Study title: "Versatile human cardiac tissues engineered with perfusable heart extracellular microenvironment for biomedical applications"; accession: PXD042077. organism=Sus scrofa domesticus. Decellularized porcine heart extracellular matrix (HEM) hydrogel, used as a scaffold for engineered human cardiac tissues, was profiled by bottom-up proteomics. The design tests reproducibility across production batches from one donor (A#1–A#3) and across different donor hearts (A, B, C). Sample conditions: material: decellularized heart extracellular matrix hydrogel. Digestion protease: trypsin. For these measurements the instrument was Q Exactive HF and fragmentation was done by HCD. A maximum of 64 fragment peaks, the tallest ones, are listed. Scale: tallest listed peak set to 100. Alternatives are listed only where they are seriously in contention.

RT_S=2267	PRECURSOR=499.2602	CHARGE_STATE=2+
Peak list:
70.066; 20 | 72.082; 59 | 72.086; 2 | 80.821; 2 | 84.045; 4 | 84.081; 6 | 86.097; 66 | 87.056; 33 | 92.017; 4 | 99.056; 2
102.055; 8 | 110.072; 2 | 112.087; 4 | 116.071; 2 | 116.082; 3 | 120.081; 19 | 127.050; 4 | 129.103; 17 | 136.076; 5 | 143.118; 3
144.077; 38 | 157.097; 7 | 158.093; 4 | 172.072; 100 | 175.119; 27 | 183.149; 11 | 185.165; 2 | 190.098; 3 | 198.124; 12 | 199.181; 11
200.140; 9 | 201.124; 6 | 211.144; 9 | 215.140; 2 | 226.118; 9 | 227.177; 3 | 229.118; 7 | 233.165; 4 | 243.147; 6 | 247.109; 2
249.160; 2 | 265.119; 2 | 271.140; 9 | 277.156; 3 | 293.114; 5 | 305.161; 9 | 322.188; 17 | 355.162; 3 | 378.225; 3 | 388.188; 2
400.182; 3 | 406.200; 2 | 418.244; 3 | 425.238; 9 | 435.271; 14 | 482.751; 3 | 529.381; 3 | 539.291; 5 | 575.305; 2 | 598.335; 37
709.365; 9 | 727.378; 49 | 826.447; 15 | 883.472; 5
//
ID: (cam)-GGVEYLFR
How sure: probable, 85%
Competing matches: something unlisted [outside chance, 15%]
Modifications: carbamidomethylation on the N-terminus; Mass error: +3.0 ppm; Explained intensity: 79%; Bonds covered: 7 of 7; Measured neutral mass: 996.506 Da; Order not shown by the fragments: none
Labelled peaks:
* 175.12 = y1
* 322.19 = y2
* 435.27 = y3
* 598.34 = y4
* 727.38 = y5
* 826.45 = y6
* 883.47 = y7
* 172.07 = b2
* 271.14 = b3
* 400.18 = b4
* 158.09 = y1-17
* 305.16 = y2-17
* 418.24 = y3-17
* 709.37 = y5-18
* 87.06 = a1
* 144.08 = a2
* 243.15 = a3
* 129.10 = int. GV-28
* 157.10 = int. GV
* 201.12 = int. VE-28
* 229.12 = int. VE
* 249.16 = int. YL-28
* 265.12 = int. EY-28
* 277.16 = int. YL
* 293.11 = int. EY
* 388.19 = int. EYL-18
* 406.20 = int. EYL
* 72.08 = immonium V
* 84.05 = immonium E-18
* 86.10 = immonium L/I
* 102.06 = immonium E
* 112.09 = immonium R-17
* 120.08 = immonium F
* 136.08 = immonium Y